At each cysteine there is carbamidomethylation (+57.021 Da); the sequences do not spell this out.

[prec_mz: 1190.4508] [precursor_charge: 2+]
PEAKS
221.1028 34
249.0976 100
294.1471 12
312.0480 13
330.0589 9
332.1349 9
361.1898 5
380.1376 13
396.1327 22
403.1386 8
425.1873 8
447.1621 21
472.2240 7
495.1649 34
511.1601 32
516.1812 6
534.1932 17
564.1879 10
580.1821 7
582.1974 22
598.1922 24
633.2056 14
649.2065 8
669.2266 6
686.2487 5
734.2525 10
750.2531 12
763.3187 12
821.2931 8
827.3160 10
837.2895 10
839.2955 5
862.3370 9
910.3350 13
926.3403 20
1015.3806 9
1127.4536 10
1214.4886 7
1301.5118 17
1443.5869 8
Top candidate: [-17.0265]-QHM[+15.9949]DSSTSAASSSNYCNQMM[+15.9949]K (75%); else [-17.0265]-QHMDSSTSAASSSNYCNQM[+15.9949]M[+15.9949]K (10%); else [-17.0265]-QHM[+15.9949]DSSTSAASSSNYCNQM[+15.9949]MK (5%)
Taxon: Bos taurus
Annotated peaks for the leading candidate:
mz,ion
249.0976,b2
221.1028,a2
511.1601,b4
598.1922,b5
396.1327,b3
447.1621,b4-CH4SO
534.1932,b5-CH4SO
294.1471,y2
763.3187,y6-CH4SO
1127.4536,y9-CH4SO
827.3160,y6
1015.3806,b10
332.1349,b3-CH4SO
425.1873,y3
403.1386,int. CNQ
1443.5869,y13-CH4SO
580.1821,b5-H2O
1214.4886,y10-CH4SO
361.1898,y3-CH4SO

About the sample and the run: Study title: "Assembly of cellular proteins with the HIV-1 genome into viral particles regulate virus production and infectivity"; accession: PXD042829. Sampled organism(s): Homo sapiens. Experimental condition: strain: SupT1; material: virion RNA interactome capture eluate (oligo(dT) capture of purified viral particles). Peptides were produced with trypsin as the protease. The measurements were made on Q Exactive. Peaks come from MaxQuant's processed lists, in which most multiply charged fragments are given as 1+.